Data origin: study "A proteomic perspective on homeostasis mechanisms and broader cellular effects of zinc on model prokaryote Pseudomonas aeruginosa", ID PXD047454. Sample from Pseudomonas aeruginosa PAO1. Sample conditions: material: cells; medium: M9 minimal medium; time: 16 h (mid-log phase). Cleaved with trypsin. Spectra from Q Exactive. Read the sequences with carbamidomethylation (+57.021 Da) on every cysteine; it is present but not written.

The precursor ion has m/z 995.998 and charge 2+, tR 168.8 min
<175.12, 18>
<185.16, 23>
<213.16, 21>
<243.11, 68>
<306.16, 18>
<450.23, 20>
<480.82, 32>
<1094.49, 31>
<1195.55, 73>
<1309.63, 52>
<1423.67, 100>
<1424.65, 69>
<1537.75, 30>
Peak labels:
mz,ion
175.12,y1
306.16,y2
1094.49,y9
1195.55,y10
213.16,b2
185.16,a2
243.11,internal NQ
Candidate: IVNQLDLTTEEMQAVMR (90%)
Mods: none; Molecular formula: C83H143N23O29S2; Theoretical neutral mass: 1989.9863 Da; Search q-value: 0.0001; Protein: Anthranilate phosphoribosyltransferase (trpD, P20574); Species: Pseudomonas aeruginosa; Observed mass: 1989.981 Da; Residues whose order the peaks leave open: I1-V2, N3-L7, T9-V15